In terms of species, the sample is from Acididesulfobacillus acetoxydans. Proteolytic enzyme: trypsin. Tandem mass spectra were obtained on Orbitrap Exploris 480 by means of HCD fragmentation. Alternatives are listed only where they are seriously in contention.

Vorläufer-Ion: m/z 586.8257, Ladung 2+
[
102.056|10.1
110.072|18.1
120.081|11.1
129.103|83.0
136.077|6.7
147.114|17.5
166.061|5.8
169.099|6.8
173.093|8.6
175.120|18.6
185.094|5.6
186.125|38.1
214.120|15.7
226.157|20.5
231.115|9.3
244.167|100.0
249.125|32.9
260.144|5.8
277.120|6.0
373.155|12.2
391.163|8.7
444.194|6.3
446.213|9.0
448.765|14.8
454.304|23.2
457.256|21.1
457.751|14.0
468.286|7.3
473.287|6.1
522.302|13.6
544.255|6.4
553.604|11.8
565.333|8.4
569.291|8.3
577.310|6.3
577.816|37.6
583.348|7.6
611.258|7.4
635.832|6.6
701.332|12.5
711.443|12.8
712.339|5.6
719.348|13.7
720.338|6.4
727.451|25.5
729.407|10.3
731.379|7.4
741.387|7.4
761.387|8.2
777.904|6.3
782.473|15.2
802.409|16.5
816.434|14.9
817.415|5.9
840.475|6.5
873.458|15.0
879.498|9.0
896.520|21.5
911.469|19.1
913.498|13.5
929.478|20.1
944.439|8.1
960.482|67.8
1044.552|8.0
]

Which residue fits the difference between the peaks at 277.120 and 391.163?
Gap of 114.043 observed, consistent with residue mass 114.043 for asparagine (N).

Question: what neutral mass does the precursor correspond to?
A neutral mass of 1171.637 Da follows from (m/z − 1.00728) × 2.

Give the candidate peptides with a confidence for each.
- EFNAKEPLPK 0.99

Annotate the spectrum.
[(102.056, "a1"), (120.081, "Imm-F"), (129.103, "y1-H2O"), (147.114, "y1"), (226.157, "y2-H2O"), (244.167, "y2"), (249.125, "a2"), (277.120, "b2"), (373.155, "b3-H2O"), (391.163, "b3"), (444.194, "b4-H2O"), (448.765, "y8^2"), (454.304, "y4"), (468.286, "int. KEPL"), (522.302, "y9^2"), (565.333, "y5-H2O"), (577.816, "precursor-H2O^2"), (583.348, "y5"), (701.332, "b6-H2O"), (711.443, "y6"), (719.348, "b6"), (782.473, "y7"), (879.498, "y8-NH3"), (896.520, "y8"), (911.469, "b8-H2O"), (929.478, "b8")]

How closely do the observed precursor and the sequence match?
With a calculated m/z of 586.8191, the error comes to +11.2 ppm.